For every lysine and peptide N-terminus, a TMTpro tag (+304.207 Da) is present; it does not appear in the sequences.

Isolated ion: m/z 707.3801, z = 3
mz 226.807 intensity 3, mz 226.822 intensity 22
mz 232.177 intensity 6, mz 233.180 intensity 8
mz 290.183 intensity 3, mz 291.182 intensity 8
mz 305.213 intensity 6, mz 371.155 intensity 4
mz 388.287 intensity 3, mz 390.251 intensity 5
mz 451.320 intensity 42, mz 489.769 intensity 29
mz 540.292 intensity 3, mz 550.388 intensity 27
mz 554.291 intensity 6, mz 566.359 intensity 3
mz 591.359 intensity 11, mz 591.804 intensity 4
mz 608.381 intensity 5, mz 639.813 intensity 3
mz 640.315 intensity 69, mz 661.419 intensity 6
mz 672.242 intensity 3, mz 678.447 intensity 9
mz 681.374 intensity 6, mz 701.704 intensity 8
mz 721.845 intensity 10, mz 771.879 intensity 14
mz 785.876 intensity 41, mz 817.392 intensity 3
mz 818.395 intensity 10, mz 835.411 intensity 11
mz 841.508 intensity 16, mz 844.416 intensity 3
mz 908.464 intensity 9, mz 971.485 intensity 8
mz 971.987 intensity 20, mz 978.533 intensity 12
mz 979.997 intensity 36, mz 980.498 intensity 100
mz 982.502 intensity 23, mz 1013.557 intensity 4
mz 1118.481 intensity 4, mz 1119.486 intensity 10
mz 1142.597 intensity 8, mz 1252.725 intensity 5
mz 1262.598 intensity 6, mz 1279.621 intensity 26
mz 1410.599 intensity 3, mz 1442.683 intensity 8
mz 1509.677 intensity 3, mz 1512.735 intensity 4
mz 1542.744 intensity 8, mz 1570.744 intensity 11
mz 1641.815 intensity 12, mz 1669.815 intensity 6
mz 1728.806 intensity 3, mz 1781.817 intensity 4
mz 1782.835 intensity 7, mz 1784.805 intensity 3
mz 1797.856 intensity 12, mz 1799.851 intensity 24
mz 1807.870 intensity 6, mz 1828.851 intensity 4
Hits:
1. FRPGTDEGDYQVK - 0.99
Calculated mass: 2119.1195 Da; Precursor error: -0.5 ppm; Bond coverage: 7 of 12
Annotated peaks: 305.213 [tag ion]; 371.155 [internal PGTD]; 451.320 [y1]; 489.769 [b6²⁺]; 550.388 [y2]; 554.291 [b7²⁺]; 591.359 [b2-NH3]; 608.381 [b2]; 640.315 [b9²⁺]; 661.419 [y3-NH3]; 678.447 [y3]; 701.704 [prec-NH3³⁺]; 721.845 [b10²⁺]; 785.876 [b11²⁺]; 835.411 [b12²⁺]; 841.508 [y4]; 978.533 [b6]; 1013.557 [y6]; 1142.597 [y7]; 1262.598 [b9-NH3]; 1279.621 [b9]; 1442.683 [b10]; 1512.735 [y11]; 1542.744 [a11]; 1570.744 [b11]; 1641.815 [a12]; 1669.815 [b12]

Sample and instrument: Protein digestion was performed with trypsin. Spectra were acquired on Orbitrap Fusion Lumos.